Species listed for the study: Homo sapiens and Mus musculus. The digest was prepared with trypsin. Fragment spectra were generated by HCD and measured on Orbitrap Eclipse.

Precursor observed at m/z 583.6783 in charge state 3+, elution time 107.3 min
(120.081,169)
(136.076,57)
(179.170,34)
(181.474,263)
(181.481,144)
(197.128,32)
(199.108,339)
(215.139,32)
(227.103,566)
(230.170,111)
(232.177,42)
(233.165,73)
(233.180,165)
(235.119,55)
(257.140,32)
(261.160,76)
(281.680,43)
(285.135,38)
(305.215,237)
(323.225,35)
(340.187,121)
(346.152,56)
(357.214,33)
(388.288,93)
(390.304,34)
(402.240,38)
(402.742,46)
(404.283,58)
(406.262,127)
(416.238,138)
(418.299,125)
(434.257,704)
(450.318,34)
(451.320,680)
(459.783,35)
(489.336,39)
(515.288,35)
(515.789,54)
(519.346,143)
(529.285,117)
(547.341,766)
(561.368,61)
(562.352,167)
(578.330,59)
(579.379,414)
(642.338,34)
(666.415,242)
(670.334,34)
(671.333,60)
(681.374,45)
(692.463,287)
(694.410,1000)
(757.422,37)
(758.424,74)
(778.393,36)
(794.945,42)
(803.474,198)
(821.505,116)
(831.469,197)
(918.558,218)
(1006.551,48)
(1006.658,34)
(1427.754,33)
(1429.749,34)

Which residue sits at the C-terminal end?
The residue is lysine (K).

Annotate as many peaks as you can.
- y1 +K(tmtpro), 451.320
- y2 +Q, 579.379
- y3 +I, 692.463
- y4 +E, 821.505
- y5 +P, 918.558
- y5²⁺, 459.783
- b1 +(tmtpro)-E, 434.257
- b2 +I, 547.341
- b3 +F, 694.410
- b4 +H, 831.469
- b4²⁺, 416.238
- b6²⁺ +PE, 529.285
- y2-H2O, 561.368
- y2-NH3, 562.352
- y2-NH3²⁺, 281.680
- y4-NH3²⁺, 402.742
- a1, 406.262
- a2, 519.346
- a3, 666.415
- a4, 803.474
- internal PE-CO, 199.108
- internal PE, 227.103
- internal IF-CO, 233.165
- internal HP, 235.119
- internal FH-CO, 257.140
- internal IF, 261.160
- internal FH, 285.135
- internal PEI, 340.187
- immonium F, 120.081
- intact tag, 305.215

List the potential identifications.
(tmtpro)-EIFHPEIQK(tmtpro)
Chance of being right: 99%